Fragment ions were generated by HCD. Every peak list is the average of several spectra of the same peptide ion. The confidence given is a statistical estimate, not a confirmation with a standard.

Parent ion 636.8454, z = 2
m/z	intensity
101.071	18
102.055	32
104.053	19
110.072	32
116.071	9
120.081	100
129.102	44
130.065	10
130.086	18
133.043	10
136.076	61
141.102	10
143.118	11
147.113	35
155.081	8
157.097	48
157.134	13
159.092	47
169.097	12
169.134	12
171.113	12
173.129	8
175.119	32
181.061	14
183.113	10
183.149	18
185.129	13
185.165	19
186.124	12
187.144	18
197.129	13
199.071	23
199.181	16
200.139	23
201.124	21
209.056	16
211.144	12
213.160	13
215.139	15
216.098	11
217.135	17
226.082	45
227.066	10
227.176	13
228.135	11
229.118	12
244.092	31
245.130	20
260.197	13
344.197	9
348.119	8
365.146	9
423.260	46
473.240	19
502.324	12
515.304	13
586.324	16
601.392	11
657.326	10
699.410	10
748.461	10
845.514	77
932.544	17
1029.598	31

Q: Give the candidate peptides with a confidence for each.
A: {"ENPSPFVEILK": "99%"}

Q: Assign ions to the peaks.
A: 102.055 = a1 | 120.081 = F immonium | 129.102 = y1-H2O | 130.086 = y1-NH3 | 147.113 = y1 | 216.098 = a2 | 226.082 = b2-H2O | 227.066 = b2-NH3 | 244.092 = b2 | 260.197 = y2 | 344.197 = int. PFV | 423.260 = y7 2+ | 473.240 = int. PFVE | 502.324 = y4 | 515.304 = y9 2+ | 586.324 = int. PFVEI | 601.392 = y5 | 657.326 = int. PSPFVE | 699.410 = int. PFVEIL | 748.461 = y6 | 845.514 = y7 | 932.544 = y8 | 1029.598 = y9

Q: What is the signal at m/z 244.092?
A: m/z 244.092, ion b2, the first 2 residues (EN), charge 1+.

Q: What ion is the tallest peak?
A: Peak m/z 120.081 -> F immonium: the immonium ion of phenylalanine.

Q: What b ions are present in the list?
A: b2.